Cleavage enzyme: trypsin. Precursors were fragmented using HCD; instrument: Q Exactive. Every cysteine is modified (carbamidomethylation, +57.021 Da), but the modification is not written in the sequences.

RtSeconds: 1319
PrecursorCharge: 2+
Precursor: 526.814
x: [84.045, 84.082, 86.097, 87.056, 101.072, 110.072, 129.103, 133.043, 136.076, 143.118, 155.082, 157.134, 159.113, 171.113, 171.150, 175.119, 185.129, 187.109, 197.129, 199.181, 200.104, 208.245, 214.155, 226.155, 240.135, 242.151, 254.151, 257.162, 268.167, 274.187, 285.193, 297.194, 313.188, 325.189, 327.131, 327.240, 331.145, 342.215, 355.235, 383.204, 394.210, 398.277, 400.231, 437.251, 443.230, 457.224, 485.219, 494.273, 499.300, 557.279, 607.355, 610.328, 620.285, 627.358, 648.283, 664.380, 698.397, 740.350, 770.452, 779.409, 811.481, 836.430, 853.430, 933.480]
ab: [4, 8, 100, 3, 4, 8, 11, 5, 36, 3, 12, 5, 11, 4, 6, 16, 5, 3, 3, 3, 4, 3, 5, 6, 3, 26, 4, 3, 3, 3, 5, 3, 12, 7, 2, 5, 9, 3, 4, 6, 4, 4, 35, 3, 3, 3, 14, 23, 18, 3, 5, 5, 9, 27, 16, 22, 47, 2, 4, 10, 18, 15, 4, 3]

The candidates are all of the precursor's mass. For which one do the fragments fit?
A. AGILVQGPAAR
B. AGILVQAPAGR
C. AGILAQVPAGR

Candidate C. Ion matches (b and y): 5 for A, 6 for B and 8 for C.

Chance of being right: 99%
Peak assignments: 175.119 (y1 +R), 400.231 (y4 +PAG), 499.300 (y5 +V), 627.358 (y6 +Q), 698.397 (y7 +A), 811.481 (y8 +L), 242.151 (b3 +AGI), 355.235 (b4 +L), 383.204 (y4-NH3), 610.328 (y6-NH3), 101.072 (a2), 214.155 (a3), 327.240 (a4), 143.118 (internal GI-CO), 157.134 (internal LA-CO), 171.113 (internal GI), 185.129 (internal LA), 197.129 (internal VP), 200.104 (internal AQ), 268.167 (internal VPA), 313.188 (internal LAQ), 325.189 (internal QVP), 84.045 (immonium Q-NH3), 86.097 (immonium L/I)